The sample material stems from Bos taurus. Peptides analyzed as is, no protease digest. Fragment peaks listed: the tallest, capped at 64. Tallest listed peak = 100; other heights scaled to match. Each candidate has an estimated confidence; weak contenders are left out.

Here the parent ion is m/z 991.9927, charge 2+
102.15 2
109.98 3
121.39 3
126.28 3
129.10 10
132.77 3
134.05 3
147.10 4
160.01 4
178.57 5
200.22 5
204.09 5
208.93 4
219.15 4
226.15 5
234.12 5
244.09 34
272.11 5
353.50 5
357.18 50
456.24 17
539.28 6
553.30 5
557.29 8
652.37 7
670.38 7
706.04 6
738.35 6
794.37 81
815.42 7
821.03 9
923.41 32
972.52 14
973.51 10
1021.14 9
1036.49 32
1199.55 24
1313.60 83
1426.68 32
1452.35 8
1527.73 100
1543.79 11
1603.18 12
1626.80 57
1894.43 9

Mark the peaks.
b2 at 244.09, b3 at 357.18, b4 at 456.24, b5-H2O at 539.28, b5 at 557.29, b6-H2O at 652.37, b6 at 670.38, y6 at 794.37, y7 at 923.41, y8 at 1036.49, y9 at 1199.55, y10 at 1313.60, y11 at 1426.68, y12 at 1527.73, b13 at 1543.79, y13 at 1626.80

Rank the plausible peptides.
1) NEIVTLNYLEPRTEYE - 99%